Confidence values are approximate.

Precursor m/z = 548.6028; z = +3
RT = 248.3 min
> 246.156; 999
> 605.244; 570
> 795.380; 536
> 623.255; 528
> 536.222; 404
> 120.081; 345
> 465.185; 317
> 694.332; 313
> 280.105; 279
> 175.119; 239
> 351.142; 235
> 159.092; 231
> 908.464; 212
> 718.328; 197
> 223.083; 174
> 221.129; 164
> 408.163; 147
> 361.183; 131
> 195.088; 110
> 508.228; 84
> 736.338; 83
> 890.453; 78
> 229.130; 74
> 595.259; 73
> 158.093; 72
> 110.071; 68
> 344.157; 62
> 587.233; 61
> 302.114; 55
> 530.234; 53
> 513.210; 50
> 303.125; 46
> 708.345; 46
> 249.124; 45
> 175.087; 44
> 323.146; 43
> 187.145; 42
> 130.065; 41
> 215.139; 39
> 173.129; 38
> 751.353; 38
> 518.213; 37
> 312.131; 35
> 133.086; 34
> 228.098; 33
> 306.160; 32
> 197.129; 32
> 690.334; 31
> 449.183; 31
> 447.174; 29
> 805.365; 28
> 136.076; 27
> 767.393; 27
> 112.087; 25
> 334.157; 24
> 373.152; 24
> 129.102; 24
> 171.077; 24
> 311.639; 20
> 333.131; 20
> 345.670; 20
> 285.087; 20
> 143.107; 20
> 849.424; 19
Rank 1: [Formyl]-GHGAGGASILTFWDAR
Estimated confidence: probable, 90%
Formula: C73H106N22O22
Mass error: +0.8 ppm
Matched intensity: 93%
Cleavages seen: 13 of 15
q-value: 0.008
Precursor neutral mass: 1642.787 Da
Ion assignments: [(110.07, "immonium H"), (112.09, "immonium R-NH3"), (120.08, "immonium F"), (158.09, "y1-NH3"), (159.09, "immonium W"), (175.12, "y1"), (187.15, "internal LT-CO"), (195.09, "a2"), (197.13, "internal LT-H2O"), (215.14, "internal LT"), (221.13, "internal TF-CO"), (223.08, "b2"), (229.13, "y2-NH3"), (246.16, "y2"), (249.12, "internal TF"), (280.11, "b3"), (302.11, "internal WD"), (303.13, "b8-H2O^2"), (306.16, "internal FW-CO"), (312.13, "b8^2"), (323.15, "a4"), (333.13, "b4-H2O"), (334.16, "internal FW"), (344.16, "y3-NH3"), (351.14, "b4"), (361.18, "y3"), (373.15, "internal WDA"), (408.16, "b5"), (447.17, "b6-H2O"), (449.18, "internal FWD"), (465.19, "b6"), (508.23, "a7"), (518.21, "b7-H2O"), (530.23, "y4-NH3"), (536.22, "b7"), (595.26, "a8"), (605.24, "b8-H2O"), (623.26, "b8"), (694.33, "y5"), (708.35, "a9"), (718.33, "b9-H2O"), (736.34, "b9"), (795.38, "y6"), (849.42, "b10"), (890.45, "y7-H2O"), (908.46, "y7")]

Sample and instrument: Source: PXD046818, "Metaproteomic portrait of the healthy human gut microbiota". Sample details: organism: human gut metagenome; material: feces; clinical group: healthy. Protease for the digest: trypsin. Acquisition: HCD on orbitrap.